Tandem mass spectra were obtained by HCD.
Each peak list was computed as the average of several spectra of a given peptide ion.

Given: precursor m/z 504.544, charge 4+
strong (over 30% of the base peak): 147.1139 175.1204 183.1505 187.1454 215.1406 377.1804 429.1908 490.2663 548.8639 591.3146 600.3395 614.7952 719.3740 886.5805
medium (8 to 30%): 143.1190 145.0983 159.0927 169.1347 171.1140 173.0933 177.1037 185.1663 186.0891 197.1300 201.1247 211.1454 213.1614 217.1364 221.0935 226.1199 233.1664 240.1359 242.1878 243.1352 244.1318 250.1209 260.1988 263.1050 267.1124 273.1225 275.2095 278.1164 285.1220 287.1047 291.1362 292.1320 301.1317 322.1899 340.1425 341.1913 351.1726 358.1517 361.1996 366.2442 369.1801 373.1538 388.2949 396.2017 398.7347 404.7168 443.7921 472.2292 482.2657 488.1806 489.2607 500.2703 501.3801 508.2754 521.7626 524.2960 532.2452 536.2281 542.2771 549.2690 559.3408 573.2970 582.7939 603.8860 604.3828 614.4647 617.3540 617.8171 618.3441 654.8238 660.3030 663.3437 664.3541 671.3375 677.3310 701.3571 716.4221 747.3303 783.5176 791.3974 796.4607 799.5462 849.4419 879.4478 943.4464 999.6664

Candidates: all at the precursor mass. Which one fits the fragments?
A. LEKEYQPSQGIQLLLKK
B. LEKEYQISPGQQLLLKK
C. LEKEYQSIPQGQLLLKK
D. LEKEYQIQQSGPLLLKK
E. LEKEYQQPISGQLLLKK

Best fit: E
Matched b and y ions per candidate: 11 for A, 12 for B, 12 for C, 11 for D and 17 for E.

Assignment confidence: 0.99
Fragment assignments: 147.1139 = y1, 215.1406 = a2, 243.1352 = b2, 273.1225 = int SGQ, 275.2095 = y2, 366.2442 = y10³⁺, 388.2949 = y3, 396.2017 = b6²⁺, 443.7921 = y8²⁺, 482.2657 = b4-H2O, 500.2703 = b4, 501.3801 = y4, 548.8639 = y10²⁺, 549.2690 = int KEYQ, 603.8860 = y11-H2O²⁺, 604.3828 = y11-NH3²⁺, 614.4647 = y5, 663.3437 = b5, 701.3571 = b12²⁺, 791.3974 = b6, 799.5462 = y7, 886.5805 = y8, 999.6664 = y9